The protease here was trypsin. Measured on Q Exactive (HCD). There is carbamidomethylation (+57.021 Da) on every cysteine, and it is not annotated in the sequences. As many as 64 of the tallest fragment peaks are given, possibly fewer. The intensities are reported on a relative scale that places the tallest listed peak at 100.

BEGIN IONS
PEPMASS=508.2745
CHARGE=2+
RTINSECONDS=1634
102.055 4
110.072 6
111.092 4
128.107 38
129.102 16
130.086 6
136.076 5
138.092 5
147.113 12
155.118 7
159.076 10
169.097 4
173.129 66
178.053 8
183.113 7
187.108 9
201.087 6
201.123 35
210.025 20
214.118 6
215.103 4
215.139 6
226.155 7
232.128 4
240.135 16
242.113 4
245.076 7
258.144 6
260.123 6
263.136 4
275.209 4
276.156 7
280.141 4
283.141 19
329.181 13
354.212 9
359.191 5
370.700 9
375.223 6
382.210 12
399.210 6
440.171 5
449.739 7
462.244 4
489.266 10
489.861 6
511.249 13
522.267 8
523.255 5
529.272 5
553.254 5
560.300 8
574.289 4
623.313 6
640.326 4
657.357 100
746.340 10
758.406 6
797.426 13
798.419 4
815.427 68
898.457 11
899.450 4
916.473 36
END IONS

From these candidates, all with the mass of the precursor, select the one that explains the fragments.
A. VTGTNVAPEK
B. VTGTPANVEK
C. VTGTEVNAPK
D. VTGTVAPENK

B, which is VTGTPANVEK.

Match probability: 99%
Explained peaks: {"y1": 147.11, "y2": 276.16, "y3": 375.22, "y4": 489.27, "y5": 560.30, "y6": 657.36, "y6++": 329.18, "y7": 758.41, "y8": 815.43, "y9": 916.47, "b2": 201.12, "b3": 258.14, "b4": 359.19, "y1-H2O": 129.10, "y1-NH3": 130.09, "y6-NH3": 640.33, "y7-H2O++": 370.70, "y8-H2O++": 399.21, "y9-H2O": 898.46, "y9-NH3": 899.45, "y9-H2O++": 449.74, "b2-H2O": 183.11, "b3-H2O": 240.14, "b7-H2O": 623.31, "a2": 173.13, "internal TG": 159.08, "internal PA": 169.10, "internal NV": 214.12, "internal TGT-H2O": 242.11, "internal TGT": 260.12, "internal PAN": 283.14, "internal PANV": 382.21, "internal PANVE": 511.25, "immonium E": 102.06}